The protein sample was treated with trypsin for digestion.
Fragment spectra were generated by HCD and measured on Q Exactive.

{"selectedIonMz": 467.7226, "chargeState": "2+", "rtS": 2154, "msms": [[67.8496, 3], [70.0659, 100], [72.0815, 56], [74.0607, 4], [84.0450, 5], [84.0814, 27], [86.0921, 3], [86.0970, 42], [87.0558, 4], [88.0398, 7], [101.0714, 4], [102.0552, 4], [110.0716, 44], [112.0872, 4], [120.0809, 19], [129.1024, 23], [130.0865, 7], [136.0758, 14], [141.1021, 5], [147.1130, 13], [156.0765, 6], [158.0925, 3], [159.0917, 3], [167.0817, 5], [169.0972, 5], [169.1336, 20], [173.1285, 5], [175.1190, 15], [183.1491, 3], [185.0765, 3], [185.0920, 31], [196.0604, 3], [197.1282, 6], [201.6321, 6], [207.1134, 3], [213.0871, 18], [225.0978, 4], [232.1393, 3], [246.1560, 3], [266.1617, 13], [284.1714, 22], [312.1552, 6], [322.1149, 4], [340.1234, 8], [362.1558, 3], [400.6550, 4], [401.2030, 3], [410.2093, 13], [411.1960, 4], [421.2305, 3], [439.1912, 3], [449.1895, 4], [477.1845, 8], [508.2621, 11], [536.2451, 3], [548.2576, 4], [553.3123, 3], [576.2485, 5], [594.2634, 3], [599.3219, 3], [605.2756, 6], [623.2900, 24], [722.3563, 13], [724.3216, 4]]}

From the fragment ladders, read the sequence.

The neutral mass calculated from the precursor m/z 467.7226 and charge 2+ is 933.431 Da.

y ladder from the C-terminus, baseline water + proton = 19.018:
y1 147.1130: +128.0952 = K
y2 284.1714: +137.0584 = H
y3 421.2305: +137.0591 = H
y4 508.2621: +87.0316 = S
y5 623.2900: +115.0279 = D
y6 722.3563: +99.0663 = V
Taking the last y ion from MH+ leaves 212.08 = a gap (could be D + P, in either order)

We read the b series from the N-terminus, starting from a proton (1.007):
b2 213.0871: +212.0798 = a gap (could be D + P, in either order)
b3 312.1552: +99.0681 = V

Partial sequence: [212.0798]VDSHHK.

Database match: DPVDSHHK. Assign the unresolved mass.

The gap of 212.0798 is DP, calculated 212.080.
Calculated mass 933.430 Da; observed 933.431 Da.

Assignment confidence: very strong, 99%
Labelled peaks: {"imm(P)": 70.0659, "imm(V)": 72.0815, "imm(K-NH3)": 84.0814, "a(1)": 88.0398, "imm(H)": 110.0716, "y(1)-H2O": 129.1024, "y(1)-NH3": 130.0865, "y(1)": 147.1130, "internal-PV-CO": 169.1336, "a(2)": 185.0920, "internal-PV": 197.1282, "b(2)": 213.0871, "internal-SH": 225.0978, "y(2)-H2O": 266.1617, "y(2)": 284.1714, "b(3)": 312.1552, "internal-DSH-H2O": 322.1149, "internal-DSH": 340.1234, "internal-SHH": 362.1558, "y(7)-H2O^2": 401.2030, "y(7)^2": 410.2093, "y(3)": 421.2305, "internal-VDSH": 439.1912, "internal-DSHH": 477.1845, "y(4)": 508.2621, "internal-PVDSH": 536.2451, "y(5)-H2O": 605.2756, "y(5)": 623.2900, "y(6)": 722.3563}